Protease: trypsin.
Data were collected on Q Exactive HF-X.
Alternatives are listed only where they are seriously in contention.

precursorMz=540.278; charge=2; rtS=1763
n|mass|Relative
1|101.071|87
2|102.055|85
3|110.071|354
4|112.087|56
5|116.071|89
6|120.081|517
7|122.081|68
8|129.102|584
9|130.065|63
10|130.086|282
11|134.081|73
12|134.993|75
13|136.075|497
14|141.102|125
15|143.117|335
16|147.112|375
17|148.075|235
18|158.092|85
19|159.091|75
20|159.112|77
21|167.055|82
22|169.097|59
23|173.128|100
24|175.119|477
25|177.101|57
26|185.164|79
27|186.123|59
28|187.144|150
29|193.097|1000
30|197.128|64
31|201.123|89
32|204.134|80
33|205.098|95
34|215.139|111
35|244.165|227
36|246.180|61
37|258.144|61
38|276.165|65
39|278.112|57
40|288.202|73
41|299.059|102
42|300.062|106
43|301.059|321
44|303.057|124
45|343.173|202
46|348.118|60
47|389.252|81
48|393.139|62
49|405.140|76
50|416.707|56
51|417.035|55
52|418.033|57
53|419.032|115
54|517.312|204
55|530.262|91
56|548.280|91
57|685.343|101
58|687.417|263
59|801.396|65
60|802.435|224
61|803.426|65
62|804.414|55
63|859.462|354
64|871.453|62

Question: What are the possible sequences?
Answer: (cam)-YGDGIQLTR
Conf.: 0.85
Competing matches: none of these, 0.15

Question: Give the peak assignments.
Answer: [(101.071, "imm Q"), (112.087, "imm R-17"), (136.075, "imm Y"), (158.092, "y(1)-17"), (175.119, "y(1)"), (193.097, "a(1)"), (276.165, "y(2)"), (278.112, "b(2)"), (389.252, "y(3)"), (393.139, "b(3)"), (517.312, "y(4)"), (687.417, "y(6)"), (802.435, "y(7)"), (859.462, "y(8)")]

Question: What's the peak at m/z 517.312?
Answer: m/z 517.312 corresponds to y(4), i.e. the last 4 residues (QLTR), charge 1+.